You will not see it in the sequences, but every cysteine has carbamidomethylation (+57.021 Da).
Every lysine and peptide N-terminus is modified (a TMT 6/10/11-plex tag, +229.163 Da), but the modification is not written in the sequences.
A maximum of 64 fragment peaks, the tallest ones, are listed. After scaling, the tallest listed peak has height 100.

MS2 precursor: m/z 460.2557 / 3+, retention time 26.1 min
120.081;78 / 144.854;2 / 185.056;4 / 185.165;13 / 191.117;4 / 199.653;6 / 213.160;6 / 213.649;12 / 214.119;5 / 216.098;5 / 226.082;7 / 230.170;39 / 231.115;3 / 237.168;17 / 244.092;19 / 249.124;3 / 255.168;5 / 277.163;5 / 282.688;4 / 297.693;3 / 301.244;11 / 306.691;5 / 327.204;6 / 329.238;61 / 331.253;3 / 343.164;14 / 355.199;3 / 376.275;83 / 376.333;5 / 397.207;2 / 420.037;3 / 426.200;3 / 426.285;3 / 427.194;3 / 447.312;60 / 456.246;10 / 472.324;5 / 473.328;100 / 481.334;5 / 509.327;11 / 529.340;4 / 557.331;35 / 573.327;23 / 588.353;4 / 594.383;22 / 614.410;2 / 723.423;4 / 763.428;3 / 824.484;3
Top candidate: VPM[Oxidation]MSDPK
Confidence: 50%
Alternatives: VPMM[Oxidation]SDPK, probability 50%
Too few site-determining ions to place the modification firmly.
Source protein: Pigment epithelium-derived factor (SERPINF1, P36955); Position in protein: 241-248
Fragment matches under the best match:
| m/z | ion |
|---|---|
| 376.275 | y1 |
| 473.328 | y2 |
| 237.168 | y2++ |
| 588.353 | y3 |
| 329.238 | b1 |
| 426.285 | b2 |
| 573.327 | b3 |
| 509.327 | b3-CH4SO |
| 301.244 | a1 |
| 230.170 | tag ion |

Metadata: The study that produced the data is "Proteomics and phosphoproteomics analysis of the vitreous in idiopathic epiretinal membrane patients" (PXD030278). Organism: Homo sapiens. Experimental condition: material: vitreous humor. Proteolytic enzyme: trypsin. Instrument used: Orbitrap Exploris 480. Fragmentation used: HCD.